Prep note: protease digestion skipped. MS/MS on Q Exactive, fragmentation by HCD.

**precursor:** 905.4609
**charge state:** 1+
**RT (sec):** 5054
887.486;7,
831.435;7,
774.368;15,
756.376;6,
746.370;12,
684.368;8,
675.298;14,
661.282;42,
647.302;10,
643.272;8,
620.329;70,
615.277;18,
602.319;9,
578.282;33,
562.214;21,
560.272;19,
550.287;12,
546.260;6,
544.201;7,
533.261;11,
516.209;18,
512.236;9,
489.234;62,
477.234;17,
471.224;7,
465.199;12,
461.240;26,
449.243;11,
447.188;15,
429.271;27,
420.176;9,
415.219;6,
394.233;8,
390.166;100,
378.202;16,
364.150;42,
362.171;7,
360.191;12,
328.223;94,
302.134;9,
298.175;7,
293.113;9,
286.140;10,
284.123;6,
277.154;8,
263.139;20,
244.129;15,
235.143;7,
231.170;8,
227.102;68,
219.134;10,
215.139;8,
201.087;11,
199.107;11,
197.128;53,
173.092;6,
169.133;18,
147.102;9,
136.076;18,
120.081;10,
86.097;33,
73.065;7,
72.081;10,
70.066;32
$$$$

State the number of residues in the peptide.
Length: 8 residues.

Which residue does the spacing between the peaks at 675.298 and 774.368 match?
Spacing 99.070 -> valine (V), residue mass 99.068.

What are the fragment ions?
{"70.066": "Imm-P", "72.081": "Imm-V", "86.097": "Imm-L/I", "136.076": "Imm-Y", "231.170": "y2+", "286.140": "b3+", "394.233": "y3+", "512.236": "b5+", "602.319": "y5-H2O+", "620.329": "y5+", "647.302": "a6+", "675.298": "b6+", "746.370": "a7+", "774.368": "b7+"}

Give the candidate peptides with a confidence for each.
GDIPEYVL
Assignment confidence: 95%

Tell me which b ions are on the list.
b3, b5, b6 and b7.

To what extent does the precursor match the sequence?
Theoretical m/z = 905.4615, thus error = -0.6 ppm.

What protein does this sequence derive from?
Cleavage stimulation factor subunit 3 (CSTF3, Q12996), residues 441 to 448.